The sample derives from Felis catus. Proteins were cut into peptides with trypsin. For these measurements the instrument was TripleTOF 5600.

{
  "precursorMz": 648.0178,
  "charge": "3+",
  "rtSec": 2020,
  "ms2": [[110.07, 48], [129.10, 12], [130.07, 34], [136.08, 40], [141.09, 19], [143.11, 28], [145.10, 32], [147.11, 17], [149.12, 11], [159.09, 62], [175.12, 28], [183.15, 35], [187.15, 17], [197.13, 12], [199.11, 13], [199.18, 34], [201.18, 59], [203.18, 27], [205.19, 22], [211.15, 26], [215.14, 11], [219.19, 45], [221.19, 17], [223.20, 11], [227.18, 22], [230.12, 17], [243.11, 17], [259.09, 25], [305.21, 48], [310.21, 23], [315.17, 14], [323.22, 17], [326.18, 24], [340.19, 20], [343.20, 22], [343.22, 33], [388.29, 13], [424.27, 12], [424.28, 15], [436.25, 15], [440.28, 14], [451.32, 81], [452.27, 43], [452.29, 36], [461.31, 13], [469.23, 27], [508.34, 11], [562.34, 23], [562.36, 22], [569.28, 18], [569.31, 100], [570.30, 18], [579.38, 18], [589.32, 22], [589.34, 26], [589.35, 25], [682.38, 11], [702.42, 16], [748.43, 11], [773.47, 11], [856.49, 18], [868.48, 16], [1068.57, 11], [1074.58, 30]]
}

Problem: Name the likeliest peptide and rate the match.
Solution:
* [iTRAQ8plex]-FHLATAEWIPEPAR 99%

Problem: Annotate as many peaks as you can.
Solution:
m/z 569.31: y5
m/z 159.09: imm W
m/z 110.07: imm H
m/z 452.29: b1
m/z 343.22: y3
m/z 1074.58: b7
m/z 175.12: y1
m/z 589.34: b2
m/z 326.18: y3-NH3
m/z 340.19: int IPE
m/z 856.49: b5-H2O
m/z 868.48: y7
m/z 702.42: b3
m/z 424.28: a1
m/z 682.38: y6
m/z 773.47: b4

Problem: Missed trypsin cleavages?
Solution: The peptide contains none.

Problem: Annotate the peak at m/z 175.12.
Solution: The annotation at m/z 175.12 is y1, which stands for the last residue (R), charge 1+.